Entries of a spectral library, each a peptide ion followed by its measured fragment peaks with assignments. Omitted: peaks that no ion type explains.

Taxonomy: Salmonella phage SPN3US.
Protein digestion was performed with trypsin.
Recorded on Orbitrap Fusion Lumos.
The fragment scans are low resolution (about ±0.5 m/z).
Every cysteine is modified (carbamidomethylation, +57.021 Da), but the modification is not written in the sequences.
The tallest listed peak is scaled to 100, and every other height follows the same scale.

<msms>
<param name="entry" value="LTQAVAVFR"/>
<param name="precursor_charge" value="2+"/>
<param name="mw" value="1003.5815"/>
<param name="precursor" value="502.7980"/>
<mz_array>120.0 175.1 187.1 197.1 215.1 305.1 322.1 325.2 343.2 414.2 421.2 446.2 492.2 493.8 591.3 592.4 662.4 663.4 773.4 790.5 791.5 891.4</mz_array>
<intensity_array>6 14 37 14 22 4 18 19 8 15 20 9 69 8 69 4 100 6 14 81 4 16</intensity_array>
<ion>"immonium F" "y1" "a2" "b2-H2O" "b2" "y2-NH3" "y2" "b3-H2O" "b3" "b4" "y3" "y8++" "y4" "precursor-H2O++" "y5" "y5 isotope" "y6" "y6 isotope" "y7-NH3" "y7" "y7 isotope" "y8"</ion>
</msms>
Assignment confidence: 99%

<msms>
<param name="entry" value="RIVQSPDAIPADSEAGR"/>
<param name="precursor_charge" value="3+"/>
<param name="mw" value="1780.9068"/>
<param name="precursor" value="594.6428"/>
<mz_array>129.2 175.2 185.2 260.2 286.2 351.2 369.3 401.6 458.3 574.7 757.3</mz_array>
<intensity_array>53 49 68 50 51 60 100 79 43 89 56</intensity_array>
<ion>"a1" "y1" "b3++" "y5++" "y3-NH3" "b3-H2O" "b3" "y8++" "y9++" "b11++" "y15++"</ion>
</msms>
Assignment confidence: 95%

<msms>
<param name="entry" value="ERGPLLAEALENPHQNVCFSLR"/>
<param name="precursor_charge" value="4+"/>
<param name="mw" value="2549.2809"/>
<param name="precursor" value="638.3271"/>
<mz_array>110.1 120.1 157.1 175.2 369.2 553.3 629.5 666.4 682.4 686.4 737.4 750.8 807.7 843.0 866.4 895.4 898.6 907.6 937.4 943.0 1015.4 1023.4</mz_array>
<intensity_array>17 28 41 23 17 52 100 50 24 17 36 35 82 48 23 20 16 28 20 20 25 28</intensity_array>
<ion>"immonium H" "immonium F" "y1-H2O" "y1" "b7++" "b5" "y10++ or y16+++" "b6" "y5" "y11++" "b7" "y12++" "y13++" "y14++" "b8" "y7" "y15-H2O++" "y15++" "b9" "y16++" "b18++" "y8"</ion>
</msms>
Assignment confidence: 99%

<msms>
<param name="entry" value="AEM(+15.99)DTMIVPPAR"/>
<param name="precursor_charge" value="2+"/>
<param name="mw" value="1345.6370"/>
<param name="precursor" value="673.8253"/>
<mz_array>157.1 175.1 183.2 201.1 229.2 343.2 440.3 441.2 539.3 564.1 652.4 665.0 783.5 884.5 889.4 999.5</mz_array>
<intensity_array>14 23 11 21 16 13 100 13 28 9 25 31 19 12 19 14</intensity_array>
<ion>"y1-H2O" "y1" "b2-H2O" "b2" "y2-NH3" "y3" "y4" "y4 isotope" "y5" "b5" "y6" "precursor-H2O++" "y7" "y8" "b8-H2O" "y9"</ion>
</msms>
Assignment confidence: 99%